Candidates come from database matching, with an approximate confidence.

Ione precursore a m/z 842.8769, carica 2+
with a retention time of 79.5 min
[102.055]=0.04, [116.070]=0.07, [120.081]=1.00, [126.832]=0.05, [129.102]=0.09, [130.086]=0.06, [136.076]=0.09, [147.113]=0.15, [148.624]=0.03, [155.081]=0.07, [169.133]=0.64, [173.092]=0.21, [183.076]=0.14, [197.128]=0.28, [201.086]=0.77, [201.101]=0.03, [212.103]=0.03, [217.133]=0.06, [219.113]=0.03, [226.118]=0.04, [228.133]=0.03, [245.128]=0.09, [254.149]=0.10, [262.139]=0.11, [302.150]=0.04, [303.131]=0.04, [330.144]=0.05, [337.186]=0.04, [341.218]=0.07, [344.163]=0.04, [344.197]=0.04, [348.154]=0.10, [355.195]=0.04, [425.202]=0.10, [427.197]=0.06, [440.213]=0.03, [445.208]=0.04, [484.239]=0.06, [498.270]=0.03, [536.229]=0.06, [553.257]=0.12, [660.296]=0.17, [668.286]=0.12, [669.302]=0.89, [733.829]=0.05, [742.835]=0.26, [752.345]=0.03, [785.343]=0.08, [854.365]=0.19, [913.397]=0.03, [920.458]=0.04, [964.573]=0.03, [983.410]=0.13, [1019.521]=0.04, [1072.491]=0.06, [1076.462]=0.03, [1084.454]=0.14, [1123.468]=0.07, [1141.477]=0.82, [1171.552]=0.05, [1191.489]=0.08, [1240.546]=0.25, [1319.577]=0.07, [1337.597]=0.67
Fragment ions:
m/z 147.113: y1 +K
m/z 262.139: y2 +D
m/z 425.202: y3 +Y
m/z 553.257: y4 +Q
m/z 668.286: y5 +D
m/z 854.365: y6 +W
m/z 983.410: y7 +E
m/z 1084.454: y8 +T
m/z 1141.477: y9 +G
m/z 1240.546: y10 +V
m/z 1337.597: y11 +P
m/z 669.302: y11 2+
m/z 742.835: y12 2+ +F
m/z 201.086: b2 +EA
m/z 348.154: b3 +F
m/z 445.208: b4 +P
m/z 129.102: y1-H2O
m/z 130.086: y1-NH3
m/z 536.229: y4-NH3
m/z 1123.468: y9-H2O
m/z 1319.577: y11-H2O
m/z 660.296: y11-H2O 2+
m/z 733.829: y12-H2O 2+
m/z 183.076: b2-H2O
m/z 330.144: b3-H2O
m/z 427.197: b4-H2O
m/z 102.055: a1
m/z 173.092: a2
m/z 169.133: int. PV-CO
m/z 197.128: int. PV
m/z 217.133: int. FP-CO
m/z 219.113: int. AF
m/z 245.128: int. FP
m/z 254.149: int. PVG
m/z 344.197: int. FPV
m/z 355.195: int. PVGT
m/z 484.239: int. PVGTE
m/z 120.081: imm F
m/z 136.076: imm Y
Candidate: EAFPVGTEWDQYDK - high, 99%
PTMs: none
Chemical formula: C77H105N17O26
Precursor error: -1.4 ppm
Matched intensity: 88%
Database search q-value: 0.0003

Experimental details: The sample analysed here came from Marchantia polymorpha. Sample conditions: run type: fraction series; material: thallus with rhizoids; pooled conditions: Tak-1, Tak-2, Mpfer-1, Mpmri-1; extract: strong cation exchange fractionation; fraction: SCX fraction 5. For digestion, trypsin was used. Instrument used: Q Exactive Plus. Fragmentation used: HCD.